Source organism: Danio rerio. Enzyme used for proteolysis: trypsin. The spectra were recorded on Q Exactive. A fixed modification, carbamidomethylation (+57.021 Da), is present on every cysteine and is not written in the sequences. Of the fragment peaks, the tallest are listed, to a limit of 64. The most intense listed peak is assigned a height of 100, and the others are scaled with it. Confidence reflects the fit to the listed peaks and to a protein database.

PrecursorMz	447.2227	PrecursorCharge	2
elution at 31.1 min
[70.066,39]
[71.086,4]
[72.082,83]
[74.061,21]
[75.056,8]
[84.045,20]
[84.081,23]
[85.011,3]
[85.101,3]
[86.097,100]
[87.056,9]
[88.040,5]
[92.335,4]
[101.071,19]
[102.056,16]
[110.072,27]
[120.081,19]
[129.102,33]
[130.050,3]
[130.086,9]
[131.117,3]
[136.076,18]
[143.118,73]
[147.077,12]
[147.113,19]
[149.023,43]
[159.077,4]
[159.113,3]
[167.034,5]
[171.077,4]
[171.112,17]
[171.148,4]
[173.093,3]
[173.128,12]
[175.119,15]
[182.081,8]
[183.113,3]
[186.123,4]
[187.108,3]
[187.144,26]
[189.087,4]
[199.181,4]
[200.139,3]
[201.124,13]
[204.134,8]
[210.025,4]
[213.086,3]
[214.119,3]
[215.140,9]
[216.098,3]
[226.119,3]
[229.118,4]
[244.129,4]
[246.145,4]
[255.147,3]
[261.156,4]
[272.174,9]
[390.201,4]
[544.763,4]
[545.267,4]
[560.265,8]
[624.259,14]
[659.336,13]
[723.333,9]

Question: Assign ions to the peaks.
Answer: 72.082 is imm. V, 84.045 is imm. E-H2O, 84.081 is imm. K-NH3, 86.097 is imm. L/I, 102.056 is imm. E, 129.102 is y1-H2O, 130.086 is y1-NH3, 143.118 is a2, 147.113 is y1, 171.112 is b2, 186.123 is y2-H2O, 187.108 is y2-NH3, 204.134 is y2, 244.129 is y3-NH3, 261.156 is y3, 390.201 is y4, 560.265 is y6-CH4SO, 624.259 is y6, 659.336 is y7-CH4SO, 723.333 is y7

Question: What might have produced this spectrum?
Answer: GIVSM[+15.9949]EGGK [almost certain]

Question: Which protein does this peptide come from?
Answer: Gastrotropin (fabp6, Q6IMW5), residues 82 to 90.